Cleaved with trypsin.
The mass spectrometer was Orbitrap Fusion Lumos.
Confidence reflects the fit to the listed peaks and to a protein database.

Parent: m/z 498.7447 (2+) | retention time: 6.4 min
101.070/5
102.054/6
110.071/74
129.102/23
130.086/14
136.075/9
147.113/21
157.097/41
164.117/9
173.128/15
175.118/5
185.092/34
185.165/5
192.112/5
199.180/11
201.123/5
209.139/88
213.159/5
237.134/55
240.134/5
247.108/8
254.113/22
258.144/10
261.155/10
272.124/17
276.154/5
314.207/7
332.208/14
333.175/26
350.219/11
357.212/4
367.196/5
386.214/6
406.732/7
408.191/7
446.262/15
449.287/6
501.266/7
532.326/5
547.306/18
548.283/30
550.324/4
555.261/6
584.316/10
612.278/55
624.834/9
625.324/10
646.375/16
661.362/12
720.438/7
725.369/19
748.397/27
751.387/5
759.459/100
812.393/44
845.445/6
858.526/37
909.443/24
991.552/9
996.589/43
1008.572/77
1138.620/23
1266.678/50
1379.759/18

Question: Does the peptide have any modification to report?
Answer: Yes. Modification(s): oxidation on M7.

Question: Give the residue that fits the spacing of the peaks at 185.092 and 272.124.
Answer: Between the peaks lies a gap of 87.032, matching serine (S), for which the residue mass is 87.032.

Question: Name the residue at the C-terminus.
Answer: Lysine [K].

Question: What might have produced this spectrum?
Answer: SPSIGFM(+15.99)NK - near certain

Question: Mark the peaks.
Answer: y1-H2O at 129.10 | y1-NH3 at 130.09 | y1 at 147.11 | a2 at 157.10 | b2 at 185.09 | internal SIG-H2O at 240.13 | b3-H2O at 254.11 | internal SIG at 258.14 | y2 at 261.16 | b3 at 272.12 | b4-H2O at 367.20 | y3 at 408.19 | y5-CH4SO at 548.28 | y4 at 555.26 | y5 at 612.28 | y6-CH4SO at 661.36 | y6 at 725.37 | y7-CH4SO at 748.40 | y7 at 812.39 | y8-CH4SO at 845.45 | y8 at 909.44

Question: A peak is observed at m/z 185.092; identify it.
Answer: The peak at m/z 185.092 is b2: the first 2 residues (SP), charge 1+.

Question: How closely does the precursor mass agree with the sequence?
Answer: Theory gives m/z 498.7446; the error is then +0.2 ppm.